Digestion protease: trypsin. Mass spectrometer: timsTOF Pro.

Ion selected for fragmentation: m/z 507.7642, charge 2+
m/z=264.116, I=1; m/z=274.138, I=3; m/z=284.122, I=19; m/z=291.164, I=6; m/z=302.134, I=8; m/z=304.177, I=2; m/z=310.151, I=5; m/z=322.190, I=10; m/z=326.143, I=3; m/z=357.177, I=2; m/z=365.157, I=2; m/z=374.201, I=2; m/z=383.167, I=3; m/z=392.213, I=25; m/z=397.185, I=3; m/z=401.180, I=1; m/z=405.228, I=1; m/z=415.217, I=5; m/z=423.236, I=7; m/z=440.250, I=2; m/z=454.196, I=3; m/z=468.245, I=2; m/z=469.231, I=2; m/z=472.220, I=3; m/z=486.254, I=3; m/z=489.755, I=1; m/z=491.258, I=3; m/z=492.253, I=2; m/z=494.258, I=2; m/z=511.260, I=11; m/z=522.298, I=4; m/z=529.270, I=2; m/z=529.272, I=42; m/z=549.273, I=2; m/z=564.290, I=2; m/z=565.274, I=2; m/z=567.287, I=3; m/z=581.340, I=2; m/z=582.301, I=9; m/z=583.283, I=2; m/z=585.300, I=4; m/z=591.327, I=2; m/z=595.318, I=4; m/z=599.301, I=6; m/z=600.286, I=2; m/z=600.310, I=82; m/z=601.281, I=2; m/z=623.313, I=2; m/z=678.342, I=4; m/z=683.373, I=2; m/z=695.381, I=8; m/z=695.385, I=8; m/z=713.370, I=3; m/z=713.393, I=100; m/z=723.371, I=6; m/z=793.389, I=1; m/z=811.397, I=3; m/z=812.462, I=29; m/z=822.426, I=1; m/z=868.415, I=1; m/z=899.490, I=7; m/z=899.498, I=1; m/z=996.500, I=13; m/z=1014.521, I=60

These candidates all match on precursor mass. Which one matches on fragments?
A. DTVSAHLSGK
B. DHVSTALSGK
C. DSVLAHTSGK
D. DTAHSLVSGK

C fits best.

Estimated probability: 99%
Matched peaks: a3 = 274.14, b3-H2O = 284.12, y3 = 291.16, b3 = 302.13, int(AHT) = 310.15, int(HTS) = 326.14, y4-H2O = 374.20, int(HTSG) = 383.17, y4 = 392.21, int(AHTS) = 397.19, b4 = 415.22, int(LAHT) = 423.24, b5-H2O = 468.25, b5 = 486.25, y5-H2O = 511.26, y5 = 529.27, y6-H2O = 582.30, y6-NH3 = 583.28, a6 = 595.32, y6 = 600.31, b6 = 623.31, y7-H2O = 695.39, y7 = 713.39, b8-H2O = 793.39, b8 = 811.40, y8 = 812.46, b9 = 868.42, y9 = 899.50, parent = 1014.52